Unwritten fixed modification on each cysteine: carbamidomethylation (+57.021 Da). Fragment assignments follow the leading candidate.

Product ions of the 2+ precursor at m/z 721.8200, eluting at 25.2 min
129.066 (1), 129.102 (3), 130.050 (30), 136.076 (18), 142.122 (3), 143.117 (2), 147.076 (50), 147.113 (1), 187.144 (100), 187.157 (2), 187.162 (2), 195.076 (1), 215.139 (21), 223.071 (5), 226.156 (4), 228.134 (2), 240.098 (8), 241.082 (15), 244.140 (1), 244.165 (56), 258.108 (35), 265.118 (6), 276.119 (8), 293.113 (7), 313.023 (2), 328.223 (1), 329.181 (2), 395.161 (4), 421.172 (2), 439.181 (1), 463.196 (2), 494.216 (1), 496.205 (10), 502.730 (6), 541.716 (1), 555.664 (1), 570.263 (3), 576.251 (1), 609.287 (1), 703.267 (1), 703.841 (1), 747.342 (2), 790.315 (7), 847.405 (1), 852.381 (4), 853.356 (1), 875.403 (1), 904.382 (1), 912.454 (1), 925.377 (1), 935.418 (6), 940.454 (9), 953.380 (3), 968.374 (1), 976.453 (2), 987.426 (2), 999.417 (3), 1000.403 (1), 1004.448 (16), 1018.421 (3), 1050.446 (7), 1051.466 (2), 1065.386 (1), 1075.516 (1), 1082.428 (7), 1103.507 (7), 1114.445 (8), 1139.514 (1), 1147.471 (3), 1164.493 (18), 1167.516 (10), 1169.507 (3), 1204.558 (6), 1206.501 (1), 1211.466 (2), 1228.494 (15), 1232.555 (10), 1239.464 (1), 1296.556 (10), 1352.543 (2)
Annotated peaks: y1 at 147.076, y2 at 276.119, y3 at 439.181, y6 at 852.381, y7 at 999.417, y8 at 1114.445, y9 at 1228.494, b2 at 215.139, b3 at 329.181, b6 at 747.342, b7 at 875.403, b8 at 1004.448, b8²⁺ at 502.730, b9 at 1167.516, b10 at 1296.556, y1-H2O at 129.066, y1-NH3 at 130.050, y2-H2O at 258.108, y3-H2O at 421.172, y7-CH4SO at 935.418, y8-CH4SO at 1050.446, y9-CH4SO at 1164.493, y9-NH3 at 1211.466, b8-CH4SO at 940.454, b8-NH3 at 987.426, b8-NH3²⁺ at 494.216, b9-CH4SO at 1103.507, b10-CH4SO at 1232.555, a2 at 187.144, a7 at 847.405, a8 at 976.453, a9 at 1139.514, int(LN) at 228.134, int(EY-CO) at 265.118, int(EY) at 293.113, immonium Y at 136.076
Possible identities:
- TLNDM(+15.99)RQEYEQ, 0.99
Formula: C58H91N17O24S
Calculated mass: 1441.6144 Da
Precursor error: +7.7 ppm
Matched intensity: 70%
Backbone bonds with an ion: 9 of 10
Source protein: Keratin, type I cytoskeletal 9 (KRT9, P35527)
Position in protein: 322-332
Measured neutral mass: 1441.625 Da

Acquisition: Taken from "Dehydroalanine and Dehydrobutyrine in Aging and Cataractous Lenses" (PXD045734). The biological source of the sample is Homo sapiens. The study quantifies dehydroalanine and dehydrobutyrine modifications on human lens proteins as a function of donor age and age-related nuclear cataract. Lenses from donors of different age groups, with or without cataract, were dissected into regions and fractionated by solubility before label-free proteomics. Recorded for this sample: material: lens fiber cells; extract: urea-insoluble fraction; lens region: cortex. Enzyme used for proteolysis: trypsin. Mass spectrometer: Q Exactive. Fragmentation method: HCD.